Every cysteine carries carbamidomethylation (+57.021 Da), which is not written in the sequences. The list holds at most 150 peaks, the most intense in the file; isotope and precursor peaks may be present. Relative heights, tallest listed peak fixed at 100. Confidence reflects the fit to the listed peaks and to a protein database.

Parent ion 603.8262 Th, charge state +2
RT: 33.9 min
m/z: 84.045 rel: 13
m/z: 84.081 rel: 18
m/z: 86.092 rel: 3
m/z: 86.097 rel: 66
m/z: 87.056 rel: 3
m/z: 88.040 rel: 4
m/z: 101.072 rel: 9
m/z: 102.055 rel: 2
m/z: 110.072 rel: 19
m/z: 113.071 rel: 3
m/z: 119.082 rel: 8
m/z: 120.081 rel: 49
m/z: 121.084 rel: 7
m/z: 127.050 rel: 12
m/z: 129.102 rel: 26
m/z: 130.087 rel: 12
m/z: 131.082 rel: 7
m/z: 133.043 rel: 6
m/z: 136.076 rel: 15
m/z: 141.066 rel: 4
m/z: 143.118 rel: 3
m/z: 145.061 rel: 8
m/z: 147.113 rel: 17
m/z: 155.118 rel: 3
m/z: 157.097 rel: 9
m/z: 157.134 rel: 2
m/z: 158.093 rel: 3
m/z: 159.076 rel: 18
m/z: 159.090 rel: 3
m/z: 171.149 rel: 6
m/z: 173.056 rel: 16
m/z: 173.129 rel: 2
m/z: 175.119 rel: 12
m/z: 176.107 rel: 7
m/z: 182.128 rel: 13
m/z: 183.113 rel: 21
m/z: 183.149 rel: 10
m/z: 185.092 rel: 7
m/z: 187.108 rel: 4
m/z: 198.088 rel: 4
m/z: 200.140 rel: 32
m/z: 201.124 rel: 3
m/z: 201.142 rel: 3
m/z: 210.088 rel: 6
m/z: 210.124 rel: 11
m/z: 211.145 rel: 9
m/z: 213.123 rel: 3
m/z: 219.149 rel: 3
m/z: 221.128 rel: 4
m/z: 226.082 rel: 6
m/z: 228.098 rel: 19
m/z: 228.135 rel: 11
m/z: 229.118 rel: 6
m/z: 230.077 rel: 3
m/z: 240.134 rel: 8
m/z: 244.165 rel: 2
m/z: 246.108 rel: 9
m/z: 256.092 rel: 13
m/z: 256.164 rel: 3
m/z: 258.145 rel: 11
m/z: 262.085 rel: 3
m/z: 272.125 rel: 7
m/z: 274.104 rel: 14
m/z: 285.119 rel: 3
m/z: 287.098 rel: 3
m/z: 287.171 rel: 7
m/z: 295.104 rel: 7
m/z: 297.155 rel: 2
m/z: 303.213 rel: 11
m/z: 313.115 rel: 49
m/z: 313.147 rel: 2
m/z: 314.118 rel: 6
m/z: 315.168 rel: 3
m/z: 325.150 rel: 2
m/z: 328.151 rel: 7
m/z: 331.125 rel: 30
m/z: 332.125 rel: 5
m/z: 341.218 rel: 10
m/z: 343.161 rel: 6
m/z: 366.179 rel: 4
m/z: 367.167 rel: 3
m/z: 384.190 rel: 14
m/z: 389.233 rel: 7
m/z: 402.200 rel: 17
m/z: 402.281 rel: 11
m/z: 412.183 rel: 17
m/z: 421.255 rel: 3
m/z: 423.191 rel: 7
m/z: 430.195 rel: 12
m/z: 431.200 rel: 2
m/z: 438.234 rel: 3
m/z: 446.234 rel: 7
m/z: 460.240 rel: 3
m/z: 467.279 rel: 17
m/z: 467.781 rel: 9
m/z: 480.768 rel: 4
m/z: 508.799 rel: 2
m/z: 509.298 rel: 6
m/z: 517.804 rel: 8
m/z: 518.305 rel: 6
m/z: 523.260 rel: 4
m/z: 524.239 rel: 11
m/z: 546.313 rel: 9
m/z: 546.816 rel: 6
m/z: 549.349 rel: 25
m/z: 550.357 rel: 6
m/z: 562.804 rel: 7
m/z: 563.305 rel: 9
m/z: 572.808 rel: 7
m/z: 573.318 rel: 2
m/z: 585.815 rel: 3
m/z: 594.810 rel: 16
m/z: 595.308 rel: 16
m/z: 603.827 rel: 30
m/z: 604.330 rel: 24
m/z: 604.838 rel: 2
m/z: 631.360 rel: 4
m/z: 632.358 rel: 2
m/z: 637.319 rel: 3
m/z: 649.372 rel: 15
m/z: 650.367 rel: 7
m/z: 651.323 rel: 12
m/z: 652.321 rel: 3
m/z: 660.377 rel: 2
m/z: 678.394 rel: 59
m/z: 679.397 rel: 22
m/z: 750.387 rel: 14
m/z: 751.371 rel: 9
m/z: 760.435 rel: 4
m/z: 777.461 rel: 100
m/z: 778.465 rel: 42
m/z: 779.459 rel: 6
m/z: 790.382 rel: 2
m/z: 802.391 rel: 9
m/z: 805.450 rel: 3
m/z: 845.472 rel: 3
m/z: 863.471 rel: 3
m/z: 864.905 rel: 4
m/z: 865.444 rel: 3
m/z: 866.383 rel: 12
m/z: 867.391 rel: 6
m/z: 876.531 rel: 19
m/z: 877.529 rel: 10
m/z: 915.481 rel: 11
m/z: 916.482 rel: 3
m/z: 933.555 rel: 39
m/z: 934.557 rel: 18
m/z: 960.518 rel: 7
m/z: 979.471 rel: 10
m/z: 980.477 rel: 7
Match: DGTGVVEFVRK [0.99]
Modifications: none | Chemical formula: C53H87N15O17 | Calculated monoisotopic mass: 1205.6404 Da | Precursor error: -2.1 ppm | Explained intensity: 56% | Bonds covered: 10 of 10 | Source protein: Serine/arginine-rich splicing factor 1 (SRSF1, Q07955) | Residues: 155-165 | Species: Homo sapiens | Neutral mass: 1205.638 Da
Assignments: 147.113 (y_1), 303.213 (y_2), 402.281 (y_3), 549.349 (y_4), 678.394 (y_5), 777.461 (y_6), 389.233 (y_6^2), 876.531 (y_7), 933.555 (y_8), 467.279 (y_8^2), 517.804 (y_9^2), 546.313 (y_10^2), 173.056 (b_2), 274.104 (b_3), 331.125 (b_4), 430.195 (b_5), 129.102 (y_1-H2O), 130.087 (y_1-NH3), 660.377 (y_5-H2O), 760.435 (y_6-NH3), 508.799 (y_9-H2O^2), 256.092 (b_3-H2O), 313.115 (b_4-H2O), 412.183 (b_5-H2O), 88.040 (a_1), 145.061 (a_2), 246.108 (a_3), 402.200 (a_5), 603.827 (precursor^2), 131.082 (internal GT-CO), 141.066 (internal GT-H2O), 157.097 (internal GV), 159.076 (internal GT), 201.124 (internal VE-CO), 229.118 (internal VE), 240.134 (internal TGV-H2O), 256.164 (internal GVV), 258.145 (internal TGV), 315.168 (internal GTGV), 84.045 (imm E-H2O), 84.081 (imm K-NH3), 102.055 (imm E), 120.081 (imm F), 121.084 (imm F+i), 314.118 (b_4-H2O+i), 332.125 (b_4+i), 431.200 (b_5+i), 467.781 (y_8^2+i), 518.305 (y_9^2+i), 546.816 (y_10^2+i), 550.357 (y_4+i), 604.330 (precursor^2+i), 679.397 (y_5+i), 778.465 (y_6+i), 877.529 (y_7+i), 934.557 (y_8+i)

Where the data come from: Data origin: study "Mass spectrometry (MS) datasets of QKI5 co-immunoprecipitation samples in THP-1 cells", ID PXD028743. This sample is of Homo sapiens origin. Conditions of this sample: strain: THP-1; material: nuclear lysate; treatment: anti-QKI5 immunoprecipitation. Proteins were cut into peptides with trypsin. Fragmentation was carried out by HCD, with Q Exactive as the instrument.